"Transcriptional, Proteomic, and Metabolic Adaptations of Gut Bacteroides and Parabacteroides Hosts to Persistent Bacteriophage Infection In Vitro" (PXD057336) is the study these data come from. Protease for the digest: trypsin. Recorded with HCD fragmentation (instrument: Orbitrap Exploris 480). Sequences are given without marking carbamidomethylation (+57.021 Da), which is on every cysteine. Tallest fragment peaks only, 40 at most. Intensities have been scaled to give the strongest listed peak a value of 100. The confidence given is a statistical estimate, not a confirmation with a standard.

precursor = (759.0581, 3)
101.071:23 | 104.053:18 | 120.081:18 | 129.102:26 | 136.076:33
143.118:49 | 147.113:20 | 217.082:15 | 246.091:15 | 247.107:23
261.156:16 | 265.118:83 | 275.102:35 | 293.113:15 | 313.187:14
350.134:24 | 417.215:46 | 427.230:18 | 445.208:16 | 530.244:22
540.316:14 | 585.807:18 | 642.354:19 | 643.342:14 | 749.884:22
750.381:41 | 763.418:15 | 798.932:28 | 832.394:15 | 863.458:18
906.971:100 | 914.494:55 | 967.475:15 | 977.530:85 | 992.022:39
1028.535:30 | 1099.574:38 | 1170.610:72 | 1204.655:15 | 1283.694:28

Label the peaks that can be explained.
906.971 -> y17++ | 265.118 -> a2 | 1170.610 -> y11 | 914.494 -> y8 | 992.022 -> y19++ | 1099.574 -> y10 | 275.102 -> b2-H2O | 136.076 -> imm(Y) | 1028.535 -> y9 | 798.932 -> y15++ | 1283.694 -> y12 | 129.102 -> y1-H2O | 350.134 -> b3 | 147.113 -> y1 | 642.354 -> y12++ | 863.458 -> y16++ | 585.807 -> y11++ | 445.208 -> b4-H2O | 261.156 -> y2 | 293.113 -> b2 | 763.418 -> y14++ | 217.082 -> int. SE

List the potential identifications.
EYGISEAELIAANPELKGENK
Match probability: 90%

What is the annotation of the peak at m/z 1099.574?
The peak at m/z 1099.574 is the ion y10, which here means the last 10 residues (ANPELKGENK), charge 1+.

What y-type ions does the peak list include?
y1, y2, y8, y9, y10, y11, y12, y14, y15, y16, y17 and y19.

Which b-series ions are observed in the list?
b2 and b3.

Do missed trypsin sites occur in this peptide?
1 missed: after K17.